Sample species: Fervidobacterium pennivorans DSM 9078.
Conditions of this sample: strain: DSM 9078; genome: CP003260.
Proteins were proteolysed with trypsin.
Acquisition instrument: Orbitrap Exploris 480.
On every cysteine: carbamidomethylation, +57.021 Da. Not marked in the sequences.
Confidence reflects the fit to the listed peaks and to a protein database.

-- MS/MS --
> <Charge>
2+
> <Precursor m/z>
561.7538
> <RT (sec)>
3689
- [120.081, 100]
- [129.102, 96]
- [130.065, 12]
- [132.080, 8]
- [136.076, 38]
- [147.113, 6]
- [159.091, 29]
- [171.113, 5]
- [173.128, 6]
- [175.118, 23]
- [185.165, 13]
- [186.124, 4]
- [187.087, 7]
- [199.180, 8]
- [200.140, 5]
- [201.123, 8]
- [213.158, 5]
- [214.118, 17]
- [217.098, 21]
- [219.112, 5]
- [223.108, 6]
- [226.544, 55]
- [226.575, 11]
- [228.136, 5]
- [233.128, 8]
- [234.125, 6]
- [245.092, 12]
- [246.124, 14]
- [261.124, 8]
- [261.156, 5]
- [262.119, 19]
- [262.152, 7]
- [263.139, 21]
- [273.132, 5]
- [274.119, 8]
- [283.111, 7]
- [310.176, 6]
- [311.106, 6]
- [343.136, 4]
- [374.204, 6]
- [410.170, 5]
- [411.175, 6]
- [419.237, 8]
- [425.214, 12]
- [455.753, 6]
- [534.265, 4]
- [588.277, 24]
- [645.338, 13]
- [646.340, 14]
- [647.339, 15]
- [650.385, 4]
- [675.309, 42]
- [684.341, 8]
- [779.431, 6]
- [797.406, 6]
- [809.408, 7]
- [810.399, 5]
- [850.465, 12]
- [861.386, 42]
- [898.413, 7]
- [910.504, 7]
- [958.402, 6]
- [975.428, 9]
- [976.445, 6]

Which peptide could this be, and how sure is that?
1. FNWSYYSR	confident

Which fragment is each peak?
imm F 120.081; imm Y 136.076; imm W 159.091; y1+ 175.118; a2+ 234.125; b2-NH3+ 245.092; WS-CO internal 246.124; b2+ 262.119; y2+ 262.152; WS internal 274.119; y3+ 425.214; y4+ 588.277; y5+ 675.309; y6+ 861.386; y7-NH3+ 958.402; y7+ 975.428

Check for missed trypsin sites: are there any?
No site was missed.

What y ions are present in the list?
y1, y2, y3, y4, y5, y6 and y7.

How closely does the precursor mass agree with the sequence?
The error is 0.0 ppm relative to the theoretical m/z of 561.7538.

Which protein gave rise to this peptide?
Phosphatidylglycerol--prolipoprotein diacylglyceryl transferase (lgt, H9UD18), residues 103 to 110.